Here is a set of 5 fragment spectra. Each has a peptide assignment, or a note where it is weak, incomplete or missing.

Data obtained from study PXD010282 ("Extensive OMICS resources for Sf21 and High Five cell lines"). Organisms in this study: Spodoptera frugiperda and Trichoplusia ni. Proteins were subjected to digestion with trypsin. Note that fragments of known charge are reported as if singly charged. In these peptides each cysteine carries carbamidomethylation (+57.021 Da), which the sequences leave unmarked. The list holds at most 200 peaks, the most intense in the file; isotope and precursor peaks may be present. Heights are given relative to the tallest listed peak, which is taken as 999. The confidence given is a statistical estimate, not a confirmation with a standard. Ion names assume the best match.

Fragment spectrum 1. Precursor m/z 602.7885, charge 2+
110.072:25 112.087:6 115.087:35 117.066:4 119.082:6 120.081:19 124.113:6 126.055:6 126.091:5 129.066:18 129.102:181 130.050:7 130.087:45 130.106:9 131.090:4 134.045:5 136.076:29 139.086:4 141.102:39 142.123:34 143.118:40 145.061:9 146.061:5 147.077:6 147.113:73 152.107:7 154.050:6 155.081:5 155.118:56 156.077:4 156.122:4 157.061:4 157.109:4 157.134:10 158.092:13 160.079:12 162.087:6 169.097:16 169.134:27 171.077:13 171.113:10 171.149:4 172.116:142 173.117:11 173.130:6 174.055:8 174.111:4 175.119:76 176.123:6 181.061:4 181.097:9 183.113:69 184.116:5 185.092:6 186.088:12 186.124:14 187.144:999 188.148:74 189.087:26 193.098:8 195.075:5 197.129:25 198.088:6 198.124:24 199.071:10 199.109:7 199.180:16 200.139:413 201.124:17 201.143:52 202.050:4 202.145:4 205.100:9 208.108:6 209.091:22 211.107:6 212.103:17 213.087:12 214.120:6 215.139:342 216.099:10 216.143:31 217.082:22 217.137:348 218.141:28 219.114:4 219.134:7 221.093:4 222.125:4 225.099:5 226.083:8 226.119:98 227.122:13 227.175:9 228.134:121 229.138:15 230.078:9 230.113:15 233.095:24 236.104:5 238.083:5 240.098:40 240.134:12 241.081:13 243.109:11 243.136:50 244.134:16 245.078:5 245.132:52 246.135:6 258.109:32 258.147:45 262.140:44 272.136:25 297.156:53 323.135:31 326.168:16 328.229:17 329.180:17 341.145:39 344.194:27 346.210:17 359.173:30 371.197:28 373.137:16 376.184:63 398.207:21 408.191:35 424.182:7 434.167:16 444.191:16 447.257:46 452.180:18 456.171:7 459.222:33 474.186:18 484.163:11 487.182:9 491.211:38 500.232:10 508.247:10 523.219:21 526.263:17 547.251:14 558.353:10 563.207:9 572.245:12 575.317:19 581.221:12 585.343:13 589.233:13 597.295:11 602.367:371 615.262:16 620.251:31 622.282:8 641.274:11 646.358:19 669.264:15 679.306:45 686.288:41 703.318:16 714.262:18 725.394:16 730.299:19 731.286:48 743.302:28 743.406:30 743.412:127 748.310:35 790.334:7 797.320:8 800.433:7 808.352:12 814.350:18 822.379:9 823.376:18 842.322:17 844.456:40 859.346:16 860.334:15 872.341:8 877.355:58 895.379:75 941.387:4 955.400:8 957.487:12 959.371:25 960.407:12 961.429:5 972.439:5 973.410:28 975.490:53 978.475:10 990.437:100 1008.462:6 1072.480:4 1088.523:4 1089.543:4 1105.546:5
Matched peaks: no assignments
Possible sequences: no reliable match

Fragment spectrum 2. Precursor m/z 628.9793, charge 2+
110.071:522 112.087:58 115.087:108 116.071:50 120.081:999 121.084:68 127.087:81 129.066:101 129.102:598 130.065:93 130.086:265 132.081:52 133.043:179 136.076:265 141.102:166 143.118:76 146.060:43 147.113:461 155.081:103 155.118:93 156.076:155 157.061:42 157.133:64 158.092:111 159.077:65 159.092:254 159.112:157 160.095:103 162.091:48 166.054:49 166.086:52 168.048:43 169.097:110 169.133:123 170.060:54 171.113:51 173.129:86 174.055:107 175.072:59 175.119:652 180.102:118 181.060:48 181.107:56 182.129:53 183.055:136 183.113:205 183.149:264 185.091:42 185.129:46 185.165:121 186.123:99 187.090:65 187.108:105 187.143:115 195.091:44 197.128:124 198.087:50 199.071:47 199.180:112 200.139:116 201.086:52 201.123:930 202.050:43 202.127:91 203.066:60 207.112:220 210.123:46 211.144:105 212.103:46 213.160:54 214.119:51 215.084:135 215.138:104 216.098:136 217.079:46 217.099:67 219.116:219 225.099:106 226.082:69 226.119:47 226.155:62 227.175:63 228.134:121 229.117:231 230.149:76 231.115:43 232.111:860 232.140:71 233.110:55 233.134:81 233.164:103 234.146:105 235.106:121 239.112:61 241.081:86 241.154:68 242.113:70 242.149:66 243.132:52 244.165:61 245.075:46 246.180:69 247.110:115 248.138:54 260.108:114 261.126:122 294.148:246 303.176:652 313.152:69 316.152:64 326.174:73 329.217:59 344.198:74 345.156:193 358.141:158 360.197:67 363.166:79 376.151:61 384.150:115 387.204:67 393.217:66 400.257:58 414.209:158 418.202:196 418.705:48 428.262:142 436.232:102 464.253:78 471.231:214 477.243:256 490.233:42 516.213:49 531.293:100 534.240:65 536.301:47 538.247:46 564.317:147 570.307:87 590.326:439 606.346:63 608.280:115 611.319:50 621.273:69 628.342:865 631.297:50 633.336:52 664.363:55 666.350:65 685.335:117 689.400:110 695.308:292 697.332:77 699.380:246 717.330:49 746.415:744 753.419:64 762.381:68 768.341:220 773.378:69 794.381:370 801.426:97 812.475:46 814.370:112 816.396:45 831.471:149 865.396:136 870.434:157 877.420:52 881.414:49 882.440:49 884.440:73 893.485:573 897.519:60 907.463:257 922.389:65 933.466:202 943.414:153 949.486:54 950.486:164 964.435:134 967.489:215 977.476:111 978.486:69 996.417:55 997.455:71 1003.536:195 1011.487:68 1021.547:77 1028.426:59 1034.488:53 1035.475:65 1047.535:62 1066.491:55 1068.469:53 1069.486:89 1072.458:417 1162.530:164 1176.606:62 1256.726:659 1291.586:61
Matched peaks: no assignments
Possible sequences: no confident match

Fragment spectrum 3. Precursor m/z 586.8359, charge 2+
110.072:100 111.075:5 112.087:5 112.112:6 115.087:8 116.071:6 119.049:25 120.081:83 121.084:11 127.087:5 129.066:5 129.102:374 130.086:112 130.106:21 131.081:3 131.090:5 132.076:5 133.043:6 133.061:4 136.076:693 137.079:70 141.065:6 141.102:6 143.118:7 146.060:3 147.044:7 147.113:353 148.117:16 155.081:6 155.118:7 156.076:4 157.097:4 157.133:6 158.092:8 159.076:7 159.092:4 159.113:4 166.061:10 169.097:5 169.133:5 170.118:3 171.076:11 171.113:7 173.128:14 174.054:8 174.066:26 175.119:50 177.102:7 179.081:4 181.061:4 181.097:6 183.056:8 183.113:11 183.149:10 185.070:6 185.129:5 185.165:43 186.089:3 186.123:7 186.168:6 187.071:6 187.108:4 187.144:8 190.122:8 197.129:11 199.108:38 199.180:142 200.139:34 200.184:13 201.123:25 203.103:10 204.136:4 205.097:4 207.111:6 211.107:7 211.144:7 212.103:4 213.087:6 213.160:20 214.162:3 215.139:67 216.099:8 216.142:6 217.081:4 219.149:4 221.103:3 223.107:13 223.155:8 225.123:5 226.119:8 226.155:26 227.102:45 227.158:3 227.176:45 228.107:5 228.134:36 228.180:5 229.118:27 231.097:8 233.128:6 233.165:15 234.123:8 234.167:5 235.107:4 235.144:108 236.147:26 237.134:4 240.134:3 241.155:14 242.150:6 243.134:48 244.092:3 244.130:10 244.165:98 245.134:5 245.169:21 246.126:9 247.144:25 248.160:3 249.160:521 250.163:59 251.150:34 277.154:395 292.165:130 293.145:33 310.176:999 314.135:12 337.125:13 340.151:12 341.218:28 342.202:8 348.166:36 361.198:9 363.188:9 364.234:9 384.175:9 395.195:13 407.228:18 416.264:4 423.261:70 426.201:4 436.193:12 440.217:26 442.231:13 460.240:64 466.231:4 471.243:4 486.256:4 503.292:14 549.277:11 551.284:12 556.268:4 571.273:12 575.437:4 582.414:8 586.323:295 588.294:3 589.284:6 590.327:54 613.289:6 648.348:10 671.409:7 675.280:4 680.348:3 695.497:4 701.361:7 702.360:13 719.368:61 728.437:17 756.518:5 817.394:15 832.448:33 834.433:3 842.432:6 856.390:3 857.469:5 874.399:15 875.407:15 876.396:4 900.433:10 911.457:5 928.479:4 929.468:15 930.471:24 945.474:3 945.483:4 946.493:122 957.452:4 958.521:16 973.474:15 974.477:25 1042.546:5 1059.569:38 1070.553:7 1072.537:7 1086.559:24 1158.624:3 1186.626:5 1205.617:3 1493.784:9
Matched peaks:
- 175.119: y1 +R
- 416.264: y3 +LQ
- 503.292: y4 +S
- 590.327: y5 +S
- 719.368: y6 +E
- 832.448: y7 +L
- 946.493: y8 +N
- 1059.569: y9 +I
- 227.176: b2 +II
- 341.218: b3 +N
- 158.092: y1-17
- 701.361: y6-18
- 928.479: y8-18
- 929.468: y8-17
- 1042.546: y9-17
- 199.180: a2
- 112.087: immonium R-17
- 200.184: a2 13C
- 228.180: b2 13C
Possible sequences:
* IINLESSLQR | very likely
Precursor error: +1.0 ppm | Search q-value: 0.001 | Order taken from the database: L8-Q9

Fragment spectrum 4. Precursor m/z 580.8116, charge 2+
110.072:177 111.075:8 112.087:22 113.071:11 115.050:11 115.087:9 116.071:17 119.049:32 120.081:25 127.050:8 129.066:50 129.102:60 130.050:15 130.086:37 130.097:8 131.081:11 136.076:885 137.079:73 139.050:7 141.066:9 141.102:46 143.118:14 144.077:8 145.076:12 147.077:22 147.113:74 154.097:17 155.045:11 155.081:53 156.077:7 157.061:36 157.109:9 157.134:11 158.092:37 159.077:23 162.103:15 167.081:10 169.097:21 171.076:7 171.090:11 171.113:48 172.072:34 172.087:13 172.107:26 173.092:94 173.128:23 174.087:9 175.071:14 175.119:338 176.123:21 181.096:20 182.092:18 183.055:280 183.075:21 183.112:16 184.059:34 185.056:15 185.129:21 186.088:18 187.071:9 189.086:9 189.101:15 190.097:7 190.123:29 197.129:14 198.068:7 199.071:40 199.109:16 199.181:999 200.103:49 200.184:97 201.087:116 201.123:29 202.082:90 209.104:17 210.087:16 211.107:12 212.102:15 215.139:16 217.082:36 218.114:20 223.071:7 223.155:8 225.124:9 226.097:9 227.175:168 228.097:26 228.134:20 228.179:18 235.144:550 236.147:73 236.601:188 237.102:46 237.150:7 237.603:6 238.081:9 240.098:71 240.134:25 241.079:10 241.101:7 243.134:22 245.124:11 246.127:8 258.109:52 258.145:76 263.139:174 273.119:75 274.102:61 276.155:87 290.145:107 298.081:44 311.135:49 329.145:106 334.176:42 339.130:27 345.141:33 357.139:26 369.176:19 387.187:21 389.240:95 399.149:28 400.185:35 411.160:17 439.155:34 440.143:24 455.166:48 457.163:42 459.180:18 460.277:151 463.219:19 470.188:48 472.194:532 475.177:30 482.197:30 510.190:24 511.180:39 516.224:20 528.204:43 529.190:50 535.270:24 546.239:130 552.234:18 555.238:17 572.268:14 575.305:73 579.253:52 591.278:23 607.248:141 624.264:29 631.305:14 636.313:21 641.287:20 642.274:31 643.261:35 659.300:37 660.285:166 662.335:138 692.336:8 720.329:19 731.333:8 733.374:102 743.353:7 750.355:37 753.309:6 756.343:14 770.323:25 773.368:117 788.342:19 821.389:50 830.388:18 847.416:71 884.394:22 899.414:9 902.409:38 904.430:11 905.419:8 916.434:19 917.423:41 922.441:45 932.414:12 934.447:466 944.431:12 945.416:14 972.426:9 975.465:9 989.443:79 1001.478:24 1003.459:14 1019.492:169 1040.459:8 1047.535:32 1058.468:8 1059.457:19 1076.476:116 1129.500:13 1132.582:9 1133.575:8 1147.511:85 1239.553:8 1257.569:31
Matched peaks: no assignments
Possible sequences: unidentified

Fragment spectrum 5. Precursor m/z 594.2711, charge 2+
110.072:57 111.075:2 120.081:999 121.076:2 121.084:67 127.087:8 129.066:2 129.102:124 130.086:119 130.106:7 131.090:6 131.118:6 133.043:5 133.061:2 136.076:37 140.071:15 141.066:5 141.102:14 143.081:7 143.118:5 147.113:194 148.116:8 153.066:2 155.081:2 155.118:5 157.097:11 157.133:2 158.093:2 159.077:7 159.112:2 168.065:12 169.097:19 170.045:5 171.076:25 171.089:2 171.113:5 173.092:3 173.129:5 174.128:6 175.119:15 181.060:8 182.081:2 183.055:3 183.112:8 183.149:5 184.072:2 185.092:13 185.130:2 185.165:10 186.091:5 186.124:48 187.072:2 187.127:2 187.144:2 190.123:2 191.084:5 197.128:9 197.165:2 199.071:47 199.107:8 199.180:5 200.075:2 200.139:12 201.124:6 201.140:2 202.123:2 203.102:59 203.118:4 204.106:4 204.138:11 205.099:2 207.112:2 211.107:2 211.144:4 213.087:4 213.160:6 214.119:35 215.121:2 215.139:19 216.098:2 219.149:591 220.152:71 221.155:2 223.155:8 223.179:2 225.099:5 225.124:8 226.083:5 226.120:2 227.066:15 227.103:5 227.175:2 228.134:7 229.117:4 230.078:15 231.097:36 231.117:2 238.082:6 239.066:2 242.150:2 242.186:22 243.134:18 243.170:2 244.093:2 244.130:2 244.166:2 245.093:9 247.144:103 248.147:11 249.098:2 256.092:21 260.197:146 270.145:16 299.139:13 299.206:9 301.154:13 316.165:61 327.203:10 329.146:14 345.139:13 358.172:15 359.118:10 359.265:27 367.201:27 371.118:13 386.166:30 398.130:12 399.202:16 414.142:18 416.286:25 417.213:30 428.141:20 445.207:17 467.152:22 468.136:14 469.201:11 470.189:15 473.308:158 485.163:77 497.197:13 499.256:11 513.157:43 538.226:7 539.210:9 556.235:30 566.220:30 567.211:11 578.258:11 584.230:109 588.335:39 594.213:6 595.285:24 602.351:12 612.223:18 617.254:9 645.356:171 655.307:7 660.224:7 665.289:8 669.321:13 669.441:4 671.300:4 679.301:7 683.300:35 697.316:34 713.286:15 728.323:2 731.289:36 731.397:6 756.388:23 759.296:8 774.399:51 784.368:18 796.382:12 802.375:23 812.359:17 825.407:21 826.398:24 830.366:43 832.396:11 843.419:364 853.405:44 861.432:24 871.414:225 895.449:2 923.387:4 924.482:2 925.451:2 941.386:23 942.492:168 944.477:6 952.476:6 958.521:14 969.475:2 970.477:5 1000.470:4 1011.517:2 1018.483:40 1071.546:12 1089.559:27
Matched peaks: no assignments
Possible sequences: no reliable match